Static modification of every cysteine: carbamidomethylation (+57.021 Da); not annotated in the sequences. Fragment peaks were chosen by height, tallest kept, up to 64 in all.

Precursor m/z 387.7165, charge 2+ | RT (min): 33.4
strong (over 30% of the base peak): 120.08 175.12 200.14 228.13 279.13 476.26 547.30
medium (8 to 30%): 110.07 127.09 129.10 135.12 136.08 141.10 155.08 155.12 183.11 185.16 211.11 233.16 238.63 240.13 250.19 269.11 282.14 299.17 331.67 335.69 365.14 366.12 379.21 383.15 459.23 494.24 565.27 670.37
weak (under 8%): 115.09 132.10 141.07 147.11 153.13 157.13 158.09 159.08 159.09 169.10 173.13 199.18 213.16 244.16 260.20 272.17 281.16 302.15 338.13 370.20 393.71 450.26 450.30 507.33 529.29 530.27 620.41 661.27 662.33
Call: NLAPGFR, probability 90%
Elemental formula: C35H55N11O9
Share of listed intensity explained: 55%
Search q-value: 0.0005
Protein: Thrombospondin-4 (Thbs4, Q9Z1T2)
Location: 345-351
Annotated peaks:
476.26 → y4
200.14 → a2
547.30 → y5
228.13 → b2
120.08 → Imm-F
175.12 → y1
238.63 → y4^2
379.21 → y3
211.11 → b2-NH3
299.17 → b3
155.08 → int(PG)
459.23 → y4-NH3
141.10 → int(AP-CO)
282.14 → b3-NH3
127.09 → int(PG-CO)
158.09 → y1-NH3
169.10 → int(AP)
530.27 → y5-NH3
302.15 → int(PGF)
281.16 → b3-H2O

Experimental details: Source organism: Mus musculus. The sample: treatment: pulsed SILAC heavy lysine diet. Digestion of the proteins employed trypsin. Fragmentation method: HCD.